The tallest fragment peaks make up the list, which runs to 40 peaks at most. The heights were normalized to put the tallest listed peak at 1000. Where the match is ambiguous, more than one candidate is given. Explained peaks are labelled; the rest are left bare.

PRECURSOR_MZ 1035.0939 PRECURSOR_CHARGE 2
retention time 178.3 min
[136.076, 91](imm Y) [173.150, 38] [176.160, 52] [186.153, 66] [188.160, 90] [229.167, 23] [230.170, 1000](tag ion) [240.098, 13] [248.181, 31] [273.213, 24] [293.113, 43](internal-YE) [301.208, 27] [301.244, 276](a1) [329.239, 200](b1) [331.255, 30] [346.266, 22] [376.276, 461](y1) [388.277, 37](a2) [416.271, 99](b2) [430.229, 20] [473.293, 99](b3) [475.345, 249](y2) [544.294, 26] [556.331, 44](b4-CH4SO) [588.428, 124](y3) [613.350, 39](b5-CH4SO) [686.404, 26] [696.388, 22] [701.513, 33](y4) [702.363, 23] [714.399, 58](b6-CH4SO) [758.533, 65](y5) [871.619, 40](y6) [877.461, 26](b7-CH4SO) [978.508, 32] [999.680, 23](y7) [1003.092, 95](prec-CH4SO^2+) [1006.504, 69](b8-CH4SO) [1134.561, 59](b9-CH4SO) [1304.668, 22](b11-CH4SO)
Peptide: (+229.16)-VSGM(+15.99)GTYEQLGLIVK(+229.16)
Assignment confidence: 0.99
PTMs: a TMT 6/10/11-plex tag on the N-terminus, oxidation on M4 and a TMT 6/10/11-plex tag on K15
Formula: C87[13C]8H159N19[15N]2O27S
Mass error: +4.3 ppm
Backbone bonds with an ion: 10 of 14
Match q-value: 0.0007

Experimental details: Derived from Emiliania huxleyi. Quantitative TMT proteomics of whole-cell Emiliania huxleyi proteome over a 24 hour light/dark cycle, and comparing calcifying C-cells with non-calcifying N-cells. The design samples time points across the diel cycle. Digestion enzyme: trypsin. Instrument: Q Exactive HF; fragmentation: HCD.